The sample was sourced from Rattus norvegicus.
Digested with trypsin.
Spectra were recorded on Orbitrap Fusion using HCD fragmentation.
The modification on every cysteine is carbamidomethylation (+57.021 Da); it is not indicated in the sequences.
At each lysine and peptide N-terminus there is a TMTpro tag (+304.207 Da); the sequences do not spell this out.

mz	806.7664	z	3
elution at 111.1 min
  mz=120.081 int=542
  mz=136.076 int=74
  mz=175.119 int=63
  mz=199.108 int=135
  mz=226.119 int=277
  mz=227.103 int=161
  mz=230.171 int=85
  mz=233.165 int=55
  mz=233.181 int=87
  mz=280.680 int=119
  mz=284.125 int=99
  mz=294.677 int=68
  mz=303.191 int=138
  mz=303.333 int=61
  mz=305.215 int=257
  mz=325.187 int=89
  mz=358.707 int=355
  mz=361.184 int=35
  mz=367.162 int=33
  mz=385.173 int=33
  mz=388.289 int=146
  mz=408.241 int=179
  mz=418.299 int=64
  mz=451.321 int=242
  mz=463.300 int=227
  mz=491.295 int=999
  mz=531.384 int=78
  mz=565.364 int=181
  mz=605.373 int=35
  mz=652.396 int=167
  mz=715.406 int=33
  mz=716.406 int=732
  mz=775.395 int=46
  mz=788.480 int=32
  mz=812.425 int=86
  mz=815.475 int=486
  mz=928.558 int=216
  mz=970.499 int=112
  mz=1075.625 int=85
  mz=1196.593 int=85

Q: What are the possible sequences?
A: WPQVLFFPEGTCSNK
Conf.: very strong
Competing matches: none

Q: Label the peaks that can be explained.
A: 120.081 imm. F; 199.108 int PE-CO; 226.119 int PQ; 227.103 int PE; 284.125 int PEG; 305.215 cleaved tag; 325.187 int PQV; 385.173 int PEGT; 451.321 y1; 463.300 a1; 491.295 b1; 565.364 y2; 652.396 y3; 716.406 b3; 812.425 y4; 815.475 b4; 928.558 b5; 970.499 y6; 1075.625 b6; 1196.593 y8

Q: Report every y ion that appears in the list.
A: y1, y2, y3, y4, y6 and y8.

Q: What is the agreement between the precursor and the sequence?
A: The calculated value is m/z 806.7639, and the resulting error is +3.1 ppm.